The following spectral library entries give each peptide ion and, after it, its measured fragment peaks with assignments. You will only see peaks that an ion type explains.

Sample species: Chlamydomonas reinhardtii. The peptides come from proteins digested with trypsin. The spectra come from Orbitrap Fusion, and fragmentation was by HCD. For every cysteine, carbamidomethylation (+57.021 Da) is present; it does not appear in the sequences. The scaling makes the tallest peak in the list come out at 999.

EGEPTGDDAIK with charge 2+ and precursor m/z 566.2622
102.055 81 a1
147.113 87 y1
169.061 229 b2-H2O
187.071 84 b2
298.103 139 b3-H2O
316.114 131 b3
408.708 999 y8++
446.260 85 y4
618.309 261 y6
719.357 211 y7
798.400 90 y8-H2O
816.410 794 y8
Conf.: high

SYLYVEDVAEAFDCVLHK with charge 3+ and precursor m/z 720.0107
136.076 160 imm Y
223.107 999 a2
229.118 83 int VE
235.144 106 int YV-CO
249.159 123 int YL-CO
251.102 415 b2
263.138 65 int YV
277.154 135 int YL
284.171 101 y2
344.144 108 int VED
364.186 207 b3
507.208 123 int YVED
656.354 70 y5
766.854 232 y13++
771.379 79 y6
816.389 186 y14++
897.922 250 y15++
918.450 161 y7
954.463 164 y16++
989.486 182 y8
1118.526 152 y9
1189.566 204 y10
Conf.: high

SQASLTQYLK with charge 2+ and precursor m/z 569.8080
129.102 102 y1-H2O
136.076 999 imm Y
147.113 107 y1
216.098 574 b2
287.135 187 b3
423.261 98 y3
652.366 195 y5
765.450 224 y6
852.482 377 y7
923.519 909 y8
Conf.: high